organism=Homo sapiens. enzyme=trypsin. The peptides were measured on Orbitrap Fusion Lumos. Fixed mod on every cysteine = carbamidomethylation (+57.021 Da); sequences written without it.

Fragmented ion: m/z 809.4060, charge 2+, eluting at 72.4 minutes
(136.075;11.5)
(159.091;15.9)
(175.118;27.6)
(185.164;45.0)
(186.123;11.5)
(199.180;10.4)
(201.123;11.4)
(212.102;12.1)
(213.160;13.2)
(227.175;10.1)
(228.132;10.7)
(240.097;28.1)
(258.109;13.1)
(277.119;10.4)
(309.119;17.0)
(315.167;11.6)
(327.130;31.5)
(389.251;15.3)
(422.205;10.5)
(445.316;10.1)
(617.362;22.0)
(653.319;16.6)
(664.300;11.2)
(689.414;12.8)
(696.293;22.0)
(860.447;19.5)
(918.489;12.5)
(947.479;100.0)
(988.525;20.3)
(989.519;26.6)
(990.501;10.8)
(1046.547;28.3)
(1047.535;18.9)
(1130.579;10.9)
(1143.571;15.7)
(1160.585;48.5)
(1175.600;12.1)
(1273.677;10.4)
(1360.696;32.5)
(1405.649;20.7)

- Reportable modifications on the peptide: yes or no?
  No, none.

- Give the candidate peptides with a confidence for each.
  EQSLNVSQDLDTIR
Match probability: 99%
Runners-up: none

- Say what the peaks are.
  947.479 -> y8; 1160.585 -> y10; 1360.696 -> y12; 327.130 -> b3-H2O; 1046.547 -> y9; 240.097 -> b2-H2O; 175.118 -> y1; 617.362 -> y5; 860.447 -> y7; 653.319 -> b6-H2O; 1143.571 -> y10-NH3; 389.251 -> y3; 258.109 -> b2; 315.167 -> int. SLN; 201.123 -> int. SL; 228.132 -> int. LN; 1273.677 -> y11

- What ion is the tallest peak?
  The annotation at m/z 947.479 is y8, which stands for the last 8 residues (SQDLDTIR), charge 1+.

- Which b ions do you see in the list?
  b2.

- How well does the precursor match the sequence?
  Calculated m/z: 809.4076; error: -1.9 ppm.

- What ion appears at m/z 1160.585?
  The ion y10 gives the peak at m/z 1160.585; it corresponds to the last 10 residues (NVSQDLDTIR), charge 1+.